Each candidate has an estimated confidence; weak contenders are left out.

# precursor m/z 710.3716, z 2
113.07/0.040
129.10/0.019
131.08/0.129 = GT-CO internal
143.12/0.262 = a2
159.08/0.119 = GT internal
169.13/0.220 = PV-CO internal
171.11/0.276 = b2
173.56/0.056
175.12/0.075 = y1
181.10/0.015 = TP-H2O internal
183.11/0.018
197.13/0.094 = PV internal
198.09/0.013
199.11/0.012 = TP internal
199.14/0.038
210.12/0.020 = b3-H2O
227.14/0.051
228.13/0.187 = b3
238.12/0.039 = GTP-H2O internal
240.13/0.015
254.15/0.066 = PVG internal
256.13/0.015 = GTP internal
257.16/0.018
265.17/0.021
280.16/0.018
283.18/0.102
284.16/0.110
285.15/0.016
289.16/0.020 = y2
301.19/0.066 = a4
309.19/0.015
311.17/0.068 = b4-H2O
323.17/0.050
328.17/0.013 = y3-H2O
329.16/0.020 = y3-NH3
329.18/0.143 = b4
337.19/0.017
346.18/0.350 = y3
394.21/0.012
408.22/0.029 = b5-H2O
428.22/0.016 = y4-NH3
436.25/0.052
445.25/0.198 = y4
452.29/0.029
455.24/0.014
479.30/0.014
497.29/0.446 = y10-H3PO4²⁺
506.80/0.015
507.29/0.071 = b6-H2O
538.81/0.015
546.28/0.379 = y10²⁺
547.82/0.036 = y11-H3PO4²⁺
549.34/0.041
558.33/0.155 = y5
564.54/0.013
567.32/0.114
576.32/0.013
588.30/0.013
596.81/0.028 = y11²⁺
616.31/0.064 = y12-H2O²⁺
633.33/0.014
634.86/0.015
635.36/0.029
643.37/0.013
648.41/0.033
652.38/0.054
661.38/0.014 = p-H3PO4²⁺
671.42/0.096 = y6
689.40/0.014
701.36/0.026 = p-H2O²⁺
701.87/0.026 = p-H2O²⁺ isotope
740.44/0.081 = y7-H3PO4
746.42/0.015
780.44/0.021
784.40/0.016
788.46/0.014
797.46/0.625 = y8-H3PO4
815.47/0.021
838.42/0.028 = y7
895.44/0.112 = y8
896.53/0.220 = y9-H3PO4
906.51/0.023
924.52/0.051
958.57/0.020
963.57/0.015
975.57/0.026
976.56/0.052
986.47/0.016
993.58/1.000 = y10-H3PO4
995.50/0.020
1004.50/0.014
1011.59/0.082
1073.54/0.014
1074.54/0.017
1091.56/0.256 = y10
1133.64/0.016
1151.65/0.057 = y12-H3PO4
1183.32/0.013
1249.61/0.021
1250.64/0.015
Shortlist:
- GLGTPVGS(+79.97)LLVGNR | 99%
Mods: phosphorylation on S8 | Precursor mass error: +0.3 ppm | Matched intensity: 79% | Order not shown by the fragments: G1-L2, P5-V6

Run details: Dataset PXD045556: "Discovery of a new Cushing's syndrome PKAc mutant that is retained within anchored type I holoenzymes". Organisms in this study: Escherichia coli and Homo sapiens. Conditions of this sample: material: purified recombinant PKA catalytic subunit; genotype: PKAc W196G; method: nano-LC C18, Orbitrap Fusion, HCD DDA.